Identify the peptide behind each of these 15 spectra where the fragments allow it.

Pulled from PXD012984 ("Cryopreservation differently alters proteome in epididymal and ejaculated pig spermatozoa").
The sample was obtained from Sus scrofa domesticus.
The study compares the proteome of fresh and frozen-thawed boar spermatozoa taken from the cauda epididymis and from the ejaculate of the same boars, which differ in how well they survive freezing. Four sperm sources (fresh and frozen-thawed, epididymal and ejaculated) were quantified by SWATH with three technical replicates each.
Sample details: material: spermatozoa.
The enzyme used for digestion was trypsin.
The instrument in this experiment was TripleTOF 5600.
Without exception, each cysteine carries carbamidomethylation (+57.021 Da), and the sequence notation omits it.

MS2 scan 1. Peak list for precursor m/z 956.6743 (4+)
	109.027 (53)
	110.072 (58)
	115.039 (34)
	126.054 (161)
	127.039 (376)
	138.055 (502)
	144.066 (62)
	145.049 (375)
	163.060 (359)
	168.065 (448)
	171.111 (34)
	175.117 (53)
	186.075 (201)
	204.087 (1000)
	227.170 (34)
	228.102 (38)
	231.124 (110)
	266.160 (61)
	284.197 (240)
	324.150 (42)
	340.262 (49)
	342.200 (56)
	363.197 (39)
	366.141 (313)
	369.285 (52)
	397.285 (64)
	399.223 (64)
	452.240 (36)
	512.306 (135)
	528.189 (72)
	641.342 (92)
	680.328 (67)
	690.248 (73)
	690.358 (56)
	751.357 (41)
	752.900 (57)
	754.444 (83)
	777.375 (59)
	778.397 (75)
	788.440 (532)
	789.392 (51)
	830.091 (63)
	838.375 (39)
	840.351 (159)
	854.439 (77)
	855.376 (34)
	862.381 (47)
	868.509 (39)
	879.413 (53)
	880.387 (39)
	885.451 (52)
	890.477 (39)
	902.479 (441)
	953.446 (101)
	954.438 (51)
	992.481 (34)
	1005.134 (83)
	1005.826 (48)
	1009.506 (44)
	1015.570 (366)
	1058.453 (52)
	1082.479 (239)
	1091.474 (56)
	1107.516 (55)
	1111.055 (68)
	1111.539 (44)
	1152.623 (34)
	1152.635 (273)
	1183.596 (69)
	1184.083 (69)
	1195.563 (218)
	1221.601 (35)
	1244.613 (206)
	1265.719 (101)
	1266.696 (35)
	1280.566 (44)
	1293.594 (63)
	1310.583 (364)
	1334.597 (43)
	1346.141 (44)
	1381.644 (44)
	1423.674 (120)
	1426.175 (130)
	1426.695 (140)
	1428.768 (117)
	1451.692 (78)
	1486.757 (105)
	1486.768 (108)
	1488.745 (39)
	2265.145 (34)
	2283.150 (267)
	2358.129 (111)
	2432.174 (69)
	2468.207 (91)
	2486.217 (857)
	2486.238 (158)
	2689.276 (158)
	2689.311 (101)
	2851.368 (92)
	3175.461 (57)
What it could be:
1) KHWN[Glycan:HexNAc2Hex7]SSDYLHLNPANFAIR (confidence 0.90)
Matched intensity: 47%
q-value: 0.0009
Source protein: Hyaluronidase (SPAM1, A0A8D0XRK2)
Protein's organism: Sus scrofa
Matched peaks: y_1 (175.117); y_7 (788.440); y_8 (902.479); y_9 (1015.570); y_10 (1152.623); y_11 (1265.719); y_12 (1428.768); y_17++ (1009.506); b_2 (266.160); b_3 (452.240); b_7 (855.376); b_11 (1381.644); y_8-NH3 (885.451); b_16-NH3++ (954.438); ox HexNAc fragment (138.055); ox HexNAc fragment (144.066); ox HexNAc-2H2O (168.065); ox HexNAc-H2O (186.075); ox HexNAc (204.087); ox HexHexNAc (366.141); ox Hex2HexNAc (528.189); Y4+++ (1005.134); Y3++ (1426.175); Y0 (2283.150); Y1 (2486.217); Y2 (2689.311); Y3 (2851.368); Y5 (3175.461); H immonium (110.072)

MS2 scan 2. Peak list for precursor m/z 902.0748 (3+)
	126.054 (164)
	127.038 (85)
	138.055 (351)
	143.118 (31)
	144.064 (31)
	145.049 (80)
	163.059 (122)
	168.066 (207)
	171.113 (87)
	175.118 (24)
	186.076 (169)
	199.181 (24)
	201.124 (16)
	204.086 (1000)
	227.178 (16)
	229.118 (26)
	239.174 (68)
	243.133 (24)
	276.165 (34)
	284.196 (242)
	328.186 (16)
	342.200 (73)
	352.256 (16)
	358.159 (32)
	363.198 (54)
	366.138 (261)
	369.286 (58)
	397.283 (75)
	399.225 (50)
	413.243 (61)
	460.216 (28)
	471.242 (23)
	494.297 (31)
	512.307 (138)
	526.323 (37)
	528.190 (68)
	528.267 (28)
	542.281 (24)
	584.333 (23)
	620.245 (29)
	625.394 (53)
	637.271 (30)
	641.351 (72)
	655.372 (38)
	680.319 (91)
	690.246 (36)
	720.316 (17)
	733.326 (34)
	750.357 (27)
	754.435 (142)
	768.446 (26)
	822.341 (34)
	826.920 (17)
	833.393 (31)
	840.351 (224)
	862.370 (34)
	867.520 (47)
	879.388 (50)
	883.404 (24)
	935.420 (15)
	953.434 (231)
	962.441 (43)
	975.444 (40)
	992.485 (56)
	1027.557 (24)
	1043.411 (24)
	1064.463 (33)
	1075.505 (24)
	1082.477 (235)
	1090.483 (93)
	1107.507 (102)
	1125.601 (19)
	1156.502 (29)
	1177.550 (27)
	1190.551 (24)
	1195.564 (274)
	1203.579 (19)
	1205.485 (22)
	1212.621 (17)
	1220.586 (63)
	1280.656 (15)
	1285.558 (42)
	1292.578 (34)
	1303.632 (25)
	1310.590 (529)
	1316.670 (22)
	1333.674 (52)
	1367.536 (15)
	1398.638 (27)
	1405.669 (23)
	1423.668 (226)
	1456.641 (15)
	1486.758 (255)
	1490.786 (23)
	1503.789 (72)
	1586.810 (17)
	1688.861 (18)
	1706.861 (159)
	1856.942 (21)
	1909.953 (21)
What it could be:
1) VALIDLELCNSTR carrying about 1200 Da of N-glycan of unsettled composition (confidence 0.90)
Matched peaks: y_1 (175.118); y_2 (276.165); y_3 (363.198); y_5 (637.271); y_6 (750.357); y_7 (879.388); y_8 (992.485); y_9 (1107.507); y_10 (1220.586); y_11 (1333.674); b_2 (171.113); b_3 (284.196); b_4 (397.283); b_5 (512.307); b_6 (625.394); b_7 (754.435); b_8 (867.520); b_9 (1027.557); y_4-NH3 (460.216); y_5-NH3 (620.245); y_6-NH3 (733.326); y_7-NH3 (862.370); y_8-NH3 (975.444); y_9-NH3 (1090.483); y_10-NH3 (1203.579); y_11-NH3 (1316.670); b_5-H2O (494.297); a_2 (143.118); a_4 (369.286); ox HexNAc fragment (138.055); ox HexNAc fragment (144.064); ox HexNAc-2H2O (168.066); ox HexNAc-H2O (186.076); ox HexNAc (204.086); ox HexHexNAc (366.138); ox Hex2HexNAc (528.190); Y0 (1503.789); Y1 (1706.861); Y2 (1909.953); internal-ID-CO (201.124); internal-ID (229.118); internal-LE (243.133); internal-LID (342.200); internal-DLE (358.159); internal-IDLE (471.242)

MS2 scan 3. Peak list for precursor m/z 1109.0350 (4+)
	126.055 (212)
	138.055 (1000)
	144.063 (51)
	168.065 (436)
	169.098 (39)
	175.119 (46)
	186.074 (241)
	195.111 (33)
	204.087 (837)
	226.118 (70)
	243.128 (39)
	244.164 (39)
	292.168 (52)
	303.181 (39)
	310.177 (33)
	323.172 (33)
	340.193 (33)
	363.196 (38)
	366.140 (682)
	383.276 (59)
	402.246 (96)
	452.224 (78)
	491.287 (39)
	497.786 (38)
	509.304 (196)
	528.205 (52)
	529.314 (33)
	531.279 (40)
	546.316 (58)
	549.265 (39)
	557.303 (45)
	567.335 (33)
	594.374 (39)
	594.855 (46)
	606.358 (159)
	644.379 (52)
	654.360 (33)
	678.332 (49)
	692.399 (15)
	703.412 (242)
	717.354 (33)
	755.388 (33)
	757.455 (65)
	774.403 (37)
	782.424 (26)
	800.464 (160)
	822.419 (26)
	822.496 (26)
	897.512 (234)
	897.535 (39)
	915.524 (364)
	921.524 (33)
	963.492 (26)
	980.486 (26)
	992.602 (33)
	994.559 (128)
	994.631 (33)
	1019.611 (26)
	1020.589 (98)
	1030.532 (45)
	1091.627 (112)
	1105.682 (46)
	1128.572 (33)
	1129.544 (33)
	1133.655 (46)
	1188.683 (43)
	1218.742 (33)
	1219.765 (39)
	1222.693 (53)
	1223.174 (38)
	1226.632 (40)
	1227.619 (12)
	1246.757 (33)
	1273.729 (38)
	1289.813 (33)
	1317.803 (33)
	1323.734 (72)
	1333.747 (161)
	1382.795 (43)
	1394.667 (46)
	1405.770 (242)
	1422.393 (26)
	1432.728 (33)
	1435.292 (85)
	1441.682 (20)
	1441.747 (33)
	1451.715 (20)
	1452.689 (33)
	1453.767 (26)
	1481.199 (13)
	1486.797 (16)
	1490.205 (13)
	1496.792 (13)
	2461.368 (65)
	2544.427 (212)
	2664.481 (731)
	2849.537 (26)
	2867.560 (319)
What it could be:
1) LLRPNQQAVILAN[Glycan:HexNAc5Hex5Fuc1]DSAILEVQR (confidence 0.90)
Matched intensity: 60%
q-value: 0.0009
Source protein: Sperm acrosome membrane-associated protein 1 (SPACA1, D5K8A9)
Protein's organism: Sus scrofa
Matched peaks: y_1 (175.119); y_2 (303.181); y_3 (402.246); y_4 (531.279); y_5 (644.379); y_6 (757.455); y_8 (915.524); b_3 (383.276); b_5 (594.374); b_8 (921.524); b_9 (1020.589); b_10++ (567.335); b_11 (1246.757); b_12 (1317.803); y_8-H2O (897.512); a_9 (992.602); ox HexNAc fragment (138.055); ox HexNAc fragment (144.063); ox HexNAc-2H2O (168.065); ox HexNAc-H2O (186.074); ox HexNAc (204.087); ox HexHexNAc (366.140); Y1+Fuc++ (1405.770); Y0 (2461.368); Y1 (2664.481); Y2 (2867.560)

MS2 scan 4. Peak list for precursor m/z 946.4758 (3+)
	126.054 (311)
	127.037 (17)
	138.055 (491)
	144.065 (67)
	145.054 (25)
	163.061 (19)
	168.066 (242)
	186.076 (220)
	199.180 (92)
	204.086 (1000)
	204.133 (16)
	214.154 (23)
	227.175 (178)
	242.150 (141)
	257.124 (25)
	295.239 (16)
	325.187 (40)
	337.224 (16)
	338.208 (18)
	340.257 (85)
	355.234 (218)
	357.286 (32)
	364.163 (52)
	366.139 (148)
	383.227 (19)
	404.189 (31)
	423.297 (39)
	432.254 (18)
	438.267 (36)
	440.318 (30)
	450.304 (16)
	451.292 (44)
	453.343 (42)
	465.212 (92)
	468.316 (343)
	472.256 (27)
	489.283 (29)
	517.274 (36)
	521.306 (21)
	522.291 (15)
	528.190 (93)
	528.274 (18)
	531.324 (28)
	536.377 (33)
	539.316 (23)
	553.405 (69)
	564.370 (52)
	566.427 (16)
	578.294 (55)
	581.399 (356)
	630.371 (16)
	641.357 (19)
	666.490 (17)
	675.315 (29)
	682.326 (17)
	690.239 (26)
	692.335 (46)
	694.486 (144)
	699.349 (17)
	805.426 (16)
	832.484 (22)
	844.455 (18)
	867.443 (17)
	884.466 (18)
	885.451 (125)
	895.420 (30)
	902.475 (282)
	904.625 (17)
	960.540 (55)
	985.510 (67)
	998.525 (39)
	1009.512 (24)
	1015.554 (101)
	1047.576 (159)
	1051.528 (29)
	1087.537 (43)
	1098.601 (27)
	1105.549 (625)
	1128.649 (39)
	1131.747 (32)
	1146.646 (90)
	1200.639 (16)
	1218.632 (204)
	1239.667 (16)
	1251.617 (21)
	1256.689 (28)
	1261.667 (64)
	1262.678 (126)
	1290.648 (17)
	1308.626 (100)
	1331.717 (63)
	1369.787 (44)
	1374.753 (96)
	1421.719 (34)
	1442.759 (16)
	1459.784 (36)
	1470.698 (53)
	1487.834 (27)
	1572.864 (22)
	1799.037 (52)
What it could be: no peptide assigned

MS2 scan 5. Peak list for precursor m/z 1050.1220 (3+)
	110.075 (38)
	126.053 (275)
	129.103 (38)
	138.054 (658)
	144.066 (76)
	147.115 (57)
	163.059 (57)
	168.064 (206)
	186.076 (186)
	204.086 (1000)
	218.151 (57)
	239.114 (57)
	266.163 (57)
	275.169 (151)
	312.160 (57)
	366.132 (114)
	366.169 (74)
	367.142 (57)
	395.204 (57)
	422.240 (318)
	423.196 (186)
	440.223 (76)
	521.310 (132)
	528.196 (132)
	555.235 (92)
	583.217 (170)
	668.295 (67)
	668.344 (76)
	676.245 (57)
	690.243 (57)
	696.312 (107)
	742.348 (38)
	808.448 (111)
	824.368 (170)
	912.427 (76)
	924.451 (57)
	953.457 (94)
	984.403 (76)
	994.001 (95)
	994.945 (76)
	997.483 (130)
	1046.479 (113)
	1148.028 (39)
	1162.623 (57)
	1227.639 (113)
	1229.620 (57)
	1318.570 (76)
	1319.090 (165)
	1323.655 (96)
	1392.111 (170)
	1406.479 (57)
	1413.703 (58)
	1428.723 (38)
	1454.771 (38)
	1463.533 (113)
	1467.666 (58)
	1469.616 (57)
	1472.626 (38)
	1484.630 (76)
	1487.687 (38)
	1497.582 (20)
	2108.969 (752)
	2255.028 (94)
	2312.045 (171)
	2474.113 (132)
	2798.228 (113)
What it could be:
1) DGIHCLQCN[Glycan:HexNAc3Hex3Fuc1]SSLVFGAK isolated at M+1 (confidence 0.90)
Matched intensity: 64%
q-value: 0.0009
Source protein: Zona pellucida-binding protein 1 (ZPBP, Q29108)
Protein's organism: Sus scrofa
Matched peaks: y_1 (147.115); y_2 (218.151); y_3 (275.169); y_4 (422.240); y_5 (521.310); y_8 (808.448); y_12 (1323.655); y_13++ (742.348); b_4 (423.196); b_6 (696.312); b_7 (824.368); b_8 (984.403); y_1-H2O (129.103); a_4 (395.204); ox HexNAc fragment (138.054); ox HexNAc fragment (144.066); ox HexNAc-2H2O (168.064); ox HexNAc-H2O (186.076); ox HexNAc (204.086); ox HexHexNAc (366.132); ox Hex2HexNAc (528.196); Y0++ (953.457); Y4++ (1318.570); Y1 (2108.969); Y1+Fuc (2255.028); Y2 (2312.045); Y3 (2474.113); Y5 (2798.228)

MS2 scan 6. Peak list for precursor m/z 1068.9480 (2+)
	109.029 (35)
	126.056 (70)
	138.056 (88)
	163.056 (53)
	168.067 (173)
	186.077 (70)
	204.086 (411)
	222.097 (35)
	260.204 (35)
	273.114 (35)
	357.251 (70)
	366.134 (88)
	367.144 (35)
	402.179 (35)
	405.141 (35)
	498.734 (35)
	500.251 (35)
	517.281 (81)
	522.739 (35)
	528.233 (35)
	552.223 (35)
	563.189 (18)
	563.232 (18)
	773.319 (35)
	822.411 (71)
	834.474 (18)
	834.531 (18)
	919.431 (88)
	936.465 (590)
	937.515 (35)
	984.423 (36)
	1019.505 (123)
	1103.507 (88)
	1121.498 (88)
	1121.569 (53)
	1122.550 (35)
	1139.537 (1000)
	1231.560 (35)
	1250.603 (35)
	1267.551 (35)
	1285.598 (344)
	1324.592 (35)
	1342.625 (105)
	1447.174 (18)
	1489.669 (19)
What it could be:
1) N[Glycan:HexNAc2Hex4Fuc1]GTFCPLK (confidence 0.90)
Matched intensity: 73%
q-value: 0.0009
Matched peaks: y_3 (357.251); y_4 (517.281); y_7 (822.411); b_3 (273.114); y_4-NH3 (500.251); b_4-H2O (402.179); b_5-NH3 (563.189); b_7-NH3 (773.319); ox HexNAc fragment (138.056); ox HexNAc-2H2O (168.067); ox HexNAc-H2O (186.077); ox HexNAc (204.086); ox HexHexNAc (366.134); Y0 (936.465); Y1 (1139.537); Y1+Fuc (1285.598); Y2 (1342.625)

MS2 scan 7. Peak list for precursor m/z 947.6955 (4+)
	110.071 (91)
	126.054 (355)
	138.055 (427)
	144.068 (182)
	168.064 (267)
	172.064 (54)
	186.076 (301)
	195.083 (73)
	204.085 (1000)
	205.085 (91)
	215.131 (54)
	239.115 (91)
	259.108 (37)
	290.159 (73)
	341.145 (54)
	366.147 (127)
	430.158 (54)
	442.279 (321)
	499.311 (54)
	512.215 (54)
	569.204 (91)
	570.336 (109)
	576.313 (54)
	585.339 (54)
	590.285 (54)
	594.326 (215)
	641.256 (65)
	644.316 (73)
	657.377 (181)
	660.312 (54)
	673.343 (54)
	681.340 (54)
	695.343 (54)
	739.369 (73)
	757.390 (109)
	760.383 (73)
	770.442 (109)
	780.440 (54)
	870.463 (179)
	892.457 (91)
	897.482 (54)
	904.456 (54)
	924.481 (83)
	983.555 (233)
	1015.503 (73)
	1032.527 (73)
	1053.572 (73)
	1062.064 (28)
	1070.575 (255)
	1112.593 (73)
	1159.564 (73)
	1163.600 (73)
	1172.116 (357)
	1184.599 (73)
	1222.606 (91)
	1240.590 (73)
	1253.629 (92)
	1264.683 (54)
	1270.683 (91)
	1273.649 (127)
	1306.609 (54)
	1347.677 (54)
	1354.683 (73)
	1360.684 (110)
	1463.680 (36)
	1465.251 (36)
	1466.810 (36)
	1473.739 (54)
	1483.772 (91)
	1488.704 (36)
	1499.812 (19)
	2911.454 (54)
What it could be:
1) HTLLEYLLSEGNLSQPAVR carrying about 1648 Da of N-glycan of unsettled composition (confidence 0.90)
Matched peaks: y_4 (442.279); y_5 (570.336); y_6 (657.377); y_7 (770.442); y_12 (1270.683); b_2 (239.115); b_5 (594.326); b_6 (757.390); b_7 (870.463); b_8 (983.555); b_9 (1070.575); b_13 (1483.772); y_9-NH3 (924.481); y_12-NH3 (1253.629); b_5-H2O (576.313); b_6-H2O (739.369); ox HexNAc fragment (138.055); ox HexNAc fragment (144.068); ox HexNAc-2H2O (168.064); ox HexNAc-H2O (186.076); ox HexNAc (204.085); ox HexHexNAc (366.147); Y1++ (1172.116); Y2++ (1273.649); Y3++ (1354.683); H immonium (110.071)

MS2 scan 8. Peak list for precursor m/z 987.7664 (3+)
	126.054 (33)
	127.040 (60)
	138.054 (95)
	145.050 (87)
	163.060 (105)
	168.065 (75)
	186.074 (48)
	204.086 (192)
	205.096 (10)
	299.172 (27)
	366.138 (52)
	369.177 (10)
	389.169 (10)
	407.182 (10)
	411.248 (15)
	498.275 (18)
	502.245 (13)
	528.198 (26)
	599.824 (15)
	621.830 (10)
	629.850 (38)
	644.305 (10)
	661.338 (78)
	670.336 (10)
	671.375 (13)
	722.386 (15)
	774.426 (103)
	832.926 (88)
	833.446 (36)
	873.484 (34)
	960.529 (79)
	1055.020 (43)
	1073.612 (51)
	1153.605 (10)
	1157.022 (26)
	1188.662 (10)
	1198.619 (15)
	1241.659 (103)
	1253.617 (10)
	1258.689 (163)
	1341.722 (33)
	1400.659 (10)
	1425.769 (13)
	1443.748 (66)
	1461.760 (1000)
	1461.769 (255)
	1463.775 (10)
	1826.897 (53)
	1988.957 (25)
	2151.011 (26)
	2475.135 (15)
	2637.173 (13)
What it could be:
1) AN[Glycan:HexNAc2Hex8]LSVIYSHVR (confidence 0.90)
Matched intensity: 46%
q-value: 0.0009
Matched peaks: y_3 (411.248); y_4 (498.275); y_5 (661.338); y_6 (774.426); y_7 (873.484); y_8 (960.529); y_9 (1073.612); b_3 (299.172); b_4-NH3 (369.177); ox HexNAc fragment (138.054); ox HexNAc-2H2O (168.065); ox HexNAc-H2O (186.074); ox HexNAc (204.086); ox HexHexNAc (366.138); ox Hex2HexNAc (528.198); Y0++ (629.850); Y2++ (832.926); Y0 (1258.689); Y1 (1461.769); Y3 (1826.897); Y4 (1988.957); Y5 (2151.011)

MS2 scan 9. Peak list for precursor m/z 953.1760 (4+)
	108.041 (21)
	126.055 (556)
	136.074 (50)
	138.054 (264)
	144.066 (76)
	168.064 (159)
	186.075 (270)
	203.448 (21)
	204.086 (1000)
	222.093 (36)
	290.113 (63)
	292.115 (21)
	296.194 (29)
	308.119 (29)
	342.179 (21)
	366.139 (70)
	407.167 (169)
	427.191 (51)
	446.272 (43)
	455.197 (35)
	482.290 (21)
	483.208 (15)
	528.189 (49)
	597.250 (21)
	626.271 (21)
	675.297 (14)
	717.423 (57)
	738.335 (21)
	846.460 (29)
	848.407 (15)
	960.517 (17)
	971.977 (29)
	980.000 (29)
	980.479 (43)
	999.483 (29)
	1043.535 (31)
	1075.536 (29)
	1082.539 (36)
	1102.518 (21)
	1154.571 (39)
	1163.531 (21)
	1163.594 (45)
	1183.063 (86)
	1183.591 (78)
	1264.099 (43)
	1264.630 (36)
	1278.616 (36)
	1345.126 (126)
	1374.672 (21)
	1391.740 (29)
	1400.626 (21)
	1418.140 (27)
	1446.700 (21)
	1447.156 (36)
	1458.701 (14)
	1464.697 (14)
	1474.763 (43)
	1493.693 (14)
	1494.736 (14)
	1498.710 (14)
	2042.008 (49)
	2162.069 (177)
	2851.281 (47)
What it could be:
1) GSYFITSKDN[Glycan:HexNAc6Hex3Fuc1]ETGITGIR (confidence 0.90)
Matched intensity: 64%
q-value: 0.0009
Matched peaks: y_4 (446.272); y_7 (717.423); y_8 (846.460); y_9 (960.517); y_10 (1075.536); y_13 (1391.740); b_3 (308.119); b_4 (455.197); b_9 (999.483); b_13 (1400.626); y_13-NH3 (1374.672); b_3-H2O (290.113); b_7-H2O (738.335); ox HexNAc fragment (138.054); ox HexNAc fragment (144.066); ox HexNAc-2H2O (168.064); ox HexNAc-H2O (186.075); ox HexNAc (204.086); ox HexHexNAc (366.139); ox Hex2HexNAc (528.189); Y0++ (980.000); Y1+Fuc++ (1154.571); Y2++ (1183.063); Y3++ (1264.099); Y4++ (1345.126); Y1 (2162.069); Y5 (2851.281); Y immonium (136.074)

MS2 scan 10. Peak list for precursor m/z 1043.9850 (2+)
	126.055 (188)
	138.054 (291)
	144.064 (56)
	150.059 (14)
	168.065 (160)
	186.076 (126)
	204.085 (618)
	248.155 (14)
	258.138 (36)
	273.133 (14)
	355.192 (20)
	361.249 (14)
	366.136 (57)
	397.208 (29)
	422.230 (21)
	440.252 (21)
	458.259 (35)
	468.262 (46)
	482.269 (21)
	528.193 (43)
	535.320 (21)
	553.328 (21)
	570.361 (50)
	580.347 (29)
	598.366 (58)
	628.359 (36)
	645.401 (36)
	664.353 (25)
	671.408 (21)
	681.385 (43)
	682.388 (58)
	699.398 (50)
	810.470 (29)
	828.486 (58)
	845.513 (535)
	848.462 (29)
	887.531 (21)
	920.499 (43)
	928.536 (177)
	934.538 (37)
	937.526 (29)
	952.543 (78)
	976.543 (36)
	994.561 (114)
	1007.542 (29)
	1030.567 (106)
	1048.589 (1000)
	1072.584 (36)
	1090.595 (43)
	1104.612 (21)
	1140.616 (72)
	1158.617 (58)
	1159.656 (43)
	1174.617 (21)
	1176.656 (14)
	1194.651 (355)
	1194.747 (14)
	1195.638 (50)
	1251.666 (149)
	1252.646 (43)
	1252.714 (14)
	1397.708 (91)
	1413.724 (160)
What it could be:
1) SLGLN[Glycan:HexNAc3Hex3Fuc1]LTK (confidence 0.90)
Matched intensity: 70%
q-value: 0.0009
Source protein: Amine oxidase (IL4I1, A0A8D0TQD1)
Protein's organism: Sus scrofa
Matched peaks: y_3 (361.249); y_6 (645.401); b_6 (598.366); b_7 (699.398); y_4-NH3 (458.259); y_5-H2O (570.361); y_6-NH3 (628.359); b_6-H2O (580.347); b_7-H2O (681.385); b_7-NH3 (682.388); a_7 (671.408); ox HexNAc fragment (138.054); ox HexNAc fragment (144.064); ox HexNAc-2H2O (168.065); ox HexNAc-H2O (186.076); ox HexNAc (204.085); ox HexHexNAc (366.136); ox Hex2HexNAc (528.193); Y0 (845.513); Y1 (1048.589); Y1+Fuc (1194.651); Y2 (1251.666); Y2+Fuc (1397.708); Y3 (1413.724)

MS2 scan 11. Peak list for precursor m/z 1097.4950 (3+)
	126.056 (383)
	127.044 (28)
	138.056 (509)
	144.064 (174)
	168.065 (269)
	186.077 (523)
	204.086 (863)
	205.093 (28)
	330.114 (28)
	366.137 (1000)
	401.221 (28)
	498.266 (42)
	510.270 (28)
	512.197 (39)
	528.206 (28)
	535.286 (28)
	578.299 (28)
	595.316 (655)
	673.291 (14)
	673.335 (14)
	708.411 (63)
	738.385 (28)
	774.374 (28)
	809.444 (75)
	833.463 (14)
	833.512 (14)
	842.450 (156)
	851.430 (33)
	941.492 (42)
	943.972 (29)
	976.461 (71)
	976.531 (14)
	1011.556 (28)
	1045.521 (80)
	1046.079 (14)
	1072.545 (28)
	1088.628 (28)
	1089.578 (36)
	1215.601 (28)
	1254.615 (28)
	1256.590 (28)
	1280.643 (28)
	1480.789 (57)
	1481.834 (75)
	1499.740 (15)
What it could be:
1) LIN[Glycan:HexNAc5Hex4Fuc1]ETTTLPPPER (confidence 0.90)
Matched intensity: 79%
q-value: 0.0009
Matched peaks: y_3 (401.221); y_4 (498.266); y_5 (595.316); y_6 (708.411); y_7 (809.444); y_9 (1011.556); y_11 (1254.615); y_5-NH3 (578.299); ox HexNAc fragment (138.056); ox HexNAc fragment (144.064); ox HexNAc-2H2O (168.065); ox HexNAc-H2O (186.077); ox HexNAc (204.086); ox HexHexNAc (366.137); ox HexHexNAcFuc (512.197); Y1++ (842.450); Y2++ (943.972); Y0 (1480.789)

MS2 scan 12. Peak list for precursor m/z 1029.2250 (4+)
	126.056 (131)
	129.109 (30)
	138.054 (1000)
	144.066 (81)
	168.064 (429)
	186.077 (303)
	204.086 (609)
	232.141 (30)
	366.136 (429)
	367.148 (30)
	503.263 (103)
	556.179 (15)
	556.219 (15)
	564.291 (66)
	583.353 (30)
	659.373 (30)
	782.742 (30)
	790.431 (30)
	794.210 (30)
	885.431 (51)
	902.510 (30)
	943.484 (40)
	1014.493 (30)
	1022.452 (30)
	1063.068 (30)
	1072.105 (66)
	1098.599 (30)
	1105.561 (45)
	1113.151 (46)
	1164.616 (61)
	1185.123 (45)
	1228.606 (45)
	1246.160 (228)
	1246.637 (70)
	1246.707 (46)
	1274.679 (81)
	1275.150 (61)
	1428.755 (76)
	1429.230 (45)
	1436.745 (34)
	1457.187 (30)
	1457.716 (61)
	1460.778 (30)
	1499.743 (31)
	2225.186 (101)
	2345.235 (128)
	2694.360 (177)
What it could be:
1) KKN[Glycan:HexNAc5Hex5Fuc1]TSTELIIEPERPSSGR (confidence 0.90)
Matched intensity: 73%
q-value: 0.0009
Matched peaks: y_2 (232.141); y_5 (503.263); y_9 (1014.493); y_10++ (564.291); y_17++ (943.484); b_8 (902.510); ox HexNAc fragment (138.054); ox HexNAc fragment (144.066); ox HexNAc-2H2O (168.064); ox HexNAc-H2O (186.077); ox HexNAc (204.086); ox HexHexNAc (366.136); Y1+Fuc++ (1246.160); Y2++ (1274.679); Y1 (2345.235); Y2+Fuc (2694.360)

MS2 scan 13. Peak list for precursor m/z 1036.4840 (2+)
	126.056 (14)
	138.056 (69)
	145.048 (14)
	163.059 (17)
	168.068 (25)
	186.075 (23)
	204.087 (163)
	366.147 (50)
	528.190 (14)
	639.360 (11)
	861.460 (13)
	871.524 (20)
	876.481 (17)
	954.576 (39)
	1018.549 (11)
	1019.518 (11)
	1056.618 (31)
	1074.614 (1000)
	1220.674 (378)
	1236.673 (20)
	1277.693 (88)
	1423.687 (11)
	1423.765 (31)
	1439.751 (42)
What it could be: not identified

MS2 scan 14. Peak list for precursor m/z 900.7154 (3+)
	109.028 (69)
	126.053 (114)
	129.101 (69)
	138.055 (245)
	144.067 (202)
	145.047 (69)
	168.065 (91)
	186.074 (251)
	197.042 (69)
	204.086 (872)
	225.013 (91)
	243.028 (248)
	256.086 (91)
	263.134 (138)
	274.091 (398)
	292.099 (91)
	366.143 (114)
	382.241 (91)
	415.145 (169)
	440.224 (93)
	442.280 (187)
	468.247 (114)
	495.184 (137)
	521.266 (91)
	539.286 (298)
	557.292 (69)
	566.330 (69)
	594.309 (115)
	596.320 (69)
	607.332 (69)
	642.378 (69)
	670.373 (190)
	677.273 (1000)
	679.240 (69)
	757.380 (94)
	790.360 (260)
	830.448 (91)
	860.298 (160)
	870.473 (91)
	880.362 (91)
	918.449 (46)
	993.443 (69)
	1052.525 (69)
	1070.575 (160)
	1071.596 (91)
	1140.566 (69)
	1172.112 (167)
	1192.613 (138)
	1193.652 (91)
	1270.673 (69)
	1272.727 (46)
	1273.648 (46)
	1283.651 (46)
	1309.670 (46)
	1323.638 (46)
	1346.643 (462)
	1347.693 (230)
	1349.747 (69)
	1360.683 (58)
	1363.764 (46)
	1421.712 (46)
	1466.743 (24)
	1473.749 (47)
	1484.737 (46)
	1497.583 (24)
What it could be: no reliable match

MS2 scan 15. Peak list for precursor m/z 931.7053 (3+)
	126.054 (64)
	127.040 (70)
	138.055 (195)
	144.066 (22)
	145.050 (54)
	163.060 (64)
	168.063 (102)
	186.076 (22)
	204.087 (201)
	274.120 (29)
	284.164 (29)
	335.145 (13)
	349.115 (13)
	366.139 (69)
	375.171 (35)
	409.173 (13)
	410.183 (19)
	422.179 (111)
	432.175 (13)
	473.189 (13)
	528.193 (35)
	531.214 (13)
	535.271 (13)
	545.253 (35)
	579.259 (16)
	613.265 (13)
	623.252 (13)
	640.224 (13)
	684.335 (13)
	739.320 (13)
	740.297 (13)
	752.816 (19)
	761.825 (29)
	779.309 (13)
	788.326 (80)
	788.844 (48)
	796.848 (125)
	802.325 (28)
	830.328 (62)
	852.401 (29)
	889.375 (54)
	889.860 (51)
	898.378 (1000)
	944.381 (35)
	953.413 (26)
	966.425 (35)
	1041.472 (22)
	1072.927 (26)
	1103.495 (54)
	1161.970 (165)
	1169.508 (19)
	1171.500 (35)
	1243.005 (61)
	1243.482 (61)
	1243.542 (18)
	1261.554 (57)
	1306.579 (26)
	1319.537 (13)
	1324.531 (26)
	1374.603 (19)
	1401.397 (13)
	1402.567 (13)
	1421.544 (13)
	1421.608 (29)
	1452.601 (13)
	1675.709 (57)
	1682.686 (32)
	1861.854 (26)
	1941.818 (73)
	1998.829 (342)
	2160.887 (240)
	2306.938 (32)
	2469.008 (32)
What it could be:
1) LCTCSAHNN[Glycan:HexNAc2Hex4Fuc1]ISCR (confidence 0.90)
Matched intensity: 68%
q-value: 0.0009
Matched peaks: y_2 (335.145); y_3 (422.179); y_4 (535.271); y_11 (1319.537); y_12++ (740.297); b_2 (274.120); b_3 (375.171); b_7 (830.328); b_8 (944.381); b_10 (1171.500); y_9-NH3 (1041.472); ox HexNAc fragment (138.055); ox HexNAc fragment (144.066); ox HexNAc-2H2O (168.063); ox HexNAc-H2O (186.076); ox HexNAc (204.087); ox HexHexNAc (366.139); ox Hex2HexNAc (528.193); Y0++ (796.848); Y1++ (898.378); Y2+Fuc++ (1072.927); Y4++ (1161.970); Y5++ (1243.005); Y1+Fuc (1941.818); Y2 (1998.829); Y3 (2160.887); internal-TCS (349.115)